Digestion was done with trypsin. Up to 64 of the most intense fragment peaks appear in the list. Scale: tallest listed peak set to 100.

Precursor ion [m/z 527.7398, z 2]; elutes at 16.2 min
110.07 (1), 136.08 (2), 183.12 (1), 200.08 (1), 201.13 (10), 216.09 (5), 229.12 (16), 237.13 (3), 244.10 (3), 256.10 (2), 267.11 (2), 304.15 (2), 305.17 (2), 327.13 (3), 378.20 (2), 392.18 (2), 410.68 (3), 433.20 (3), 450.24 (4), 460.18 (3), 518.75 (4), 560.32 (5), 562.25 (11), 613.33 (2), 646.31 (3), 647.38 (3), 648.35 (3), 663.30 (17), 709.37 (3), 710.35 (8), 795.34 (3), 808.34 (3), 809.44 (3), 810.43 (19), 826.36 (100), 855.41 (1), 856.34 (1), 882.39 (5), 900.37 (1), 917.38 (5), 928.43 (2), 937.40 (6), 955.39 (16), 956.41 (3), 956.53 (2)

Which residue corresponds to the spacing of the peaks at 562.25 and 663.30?
The spacing comes out at 101.05. That corresponds to threonine (T), residue mass 101.05.

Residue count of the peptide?
A total of 8 residues.

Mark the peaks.
433.20 is y3 | 562.25 is y4 | 663.30 is y5 | 826.36 is y6 | 955.39 is y7 | 229.12 is b2 | 392.18 is b3 | 808.34 is y6-H2O | 937.40 is y7-H2O | 201.13 is a2 | 136.08 is immonium Y

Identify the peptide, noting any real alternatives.
VEYTEEER, 90%

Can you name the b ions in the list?
b2 and b3.

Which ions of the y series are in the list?
y3, y4, y5, y6 and y7.

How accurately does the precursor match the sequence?
Referenced to the computed m/z of 527.7380, the error is +3.4 ppm.